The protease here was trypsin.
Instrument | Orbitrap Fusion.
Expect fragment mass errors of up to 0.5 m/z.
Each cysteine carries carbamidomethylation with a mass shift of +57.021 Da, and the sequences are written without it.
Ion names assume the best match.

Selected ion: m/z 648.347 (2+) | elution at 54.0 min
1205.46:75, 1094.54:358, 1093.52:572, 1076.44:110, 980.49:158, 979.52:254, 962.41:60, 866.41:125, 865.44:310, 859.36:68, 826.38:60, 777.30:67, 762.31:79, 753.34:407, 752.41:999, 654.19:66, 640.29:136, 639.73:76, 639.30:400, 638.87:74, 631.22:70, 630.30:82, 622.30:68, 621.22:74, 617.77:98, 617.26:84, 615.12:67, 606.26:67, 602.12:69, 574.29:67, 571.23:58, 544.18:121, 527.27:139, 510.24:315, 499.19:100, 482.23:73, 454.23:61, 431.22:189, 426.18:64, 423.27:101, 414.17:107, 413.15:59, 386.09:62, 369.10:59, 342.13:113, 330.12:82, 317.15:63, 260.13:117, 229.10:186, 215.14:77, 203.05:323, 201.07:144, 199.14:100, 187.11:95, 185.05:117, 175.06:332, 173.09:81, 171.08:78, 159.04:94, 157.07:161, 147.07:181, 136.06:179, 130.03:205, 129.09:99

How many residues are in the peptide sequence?
11 residues in total.

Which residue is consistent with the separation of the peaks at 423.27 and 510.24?
The peaks are 86.97 apart, matching serine (S) with residue mass 87.03.

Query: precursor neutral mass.
1294.679 Da, calculated as (m/z − 1.00728) × 2.

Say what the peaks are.
* 147.07 = y1
* 260.13 = y2
* 423.27 = y3
* 510.24 = y4
* 752.41 = y6
* 865.44 = y7
* 979.52 = y8
* 1093.52 = y9
* 203.05 = b2
* 317.15 = b3
* 431.22 = b4
* 544.18 = b5
* 129.09 = y1-H2O
* 130.03 = y1-NH3
* 621.22 = y5-H2O
* 962.41 = y8-NH3
* 1076.44 = y9-NH3
* 185.05 = b2-H2O
* 413.15 = b4-H2O
* 414.17 = b4-NH3
* 527.27 = b5-NH3
* 175.06 = a2
* 136.06 = Imm-Y
* 753.34 = y6 13C
* 866.41 = y7 13C
* 980.49 = y8 13C
* 1094.54 = y9 13C

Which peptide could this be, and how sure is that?
TTNNILESYLK [99%]

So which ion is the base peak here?
The ion observed at m/z 752.41 is y6. It represents the last 6 residues (LESYLK), charge 1+.

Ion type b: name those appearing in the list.
b2, b3, b4 and b5.

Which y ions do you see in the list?
y1, y2, y3, y4, y6, y7, y8 and y9.